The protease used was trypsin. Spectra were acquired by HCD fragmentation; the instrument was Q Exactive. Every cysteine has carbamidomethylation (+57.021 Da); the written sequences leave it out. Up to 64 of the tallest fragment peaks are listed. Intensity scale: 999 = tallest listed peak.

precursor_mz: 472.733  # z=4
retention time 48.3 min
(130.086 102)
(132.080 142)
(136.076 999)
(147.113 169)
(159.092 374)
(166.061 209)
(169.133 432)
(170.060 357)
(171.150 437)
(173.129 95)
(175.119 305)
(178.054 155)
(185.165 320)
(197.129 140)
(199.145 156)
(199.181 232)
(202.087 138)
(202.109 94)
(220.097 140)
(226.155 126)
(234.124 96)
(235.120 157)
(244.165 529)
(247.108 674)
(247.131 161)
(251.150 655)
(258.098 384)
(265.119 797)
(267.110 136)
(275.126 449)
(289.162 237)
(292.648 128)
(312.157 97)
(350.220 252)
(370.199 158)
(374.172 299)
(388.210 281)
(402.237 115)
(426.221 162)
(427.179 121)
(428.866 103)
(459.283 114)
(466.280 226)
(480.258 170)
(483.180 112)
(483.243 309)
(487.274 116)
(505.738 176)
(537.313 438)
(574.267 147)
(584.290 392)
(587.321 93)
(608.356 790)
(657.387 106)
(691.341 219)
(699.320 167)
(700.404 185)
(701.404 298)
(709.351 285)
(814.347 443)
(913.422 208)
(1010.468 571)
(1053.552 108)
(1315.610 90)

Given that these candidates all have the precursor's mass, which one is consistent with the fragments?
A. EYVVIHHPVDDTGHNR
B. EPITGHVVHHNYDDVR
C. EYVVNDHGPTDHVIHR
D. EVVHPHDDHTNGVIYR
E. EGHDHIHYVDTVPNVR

Choose A, EYVVIHHPVDDTGHNR.

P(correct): 0.99
Explained peaks: Imm-Y at 136.08, a2 at 265.12, y9 at 1010.47, y7 at 814.35, y5 at 584.29, y4 at 483.24, y1 at 175.12, b3-H2O at 374.17, int(IHH) at 388.21, int(VIH) at 350.22, y2 at 289.16, y8 at 913.42, y9++ at 505.74, y6 at 699.32, y3 at 426.22, y10++ at 574.27, y5++ at 292.65, y11+++ at 428.87, int(PVD) at 312.16
Probable co-eluting peptide: ILHEDTVAAYRK/3 at m/z 472.59, with y1 at 147.11, y3 at 466.28, y4 at 537.31, y5 at 608.36, b6 at 709.35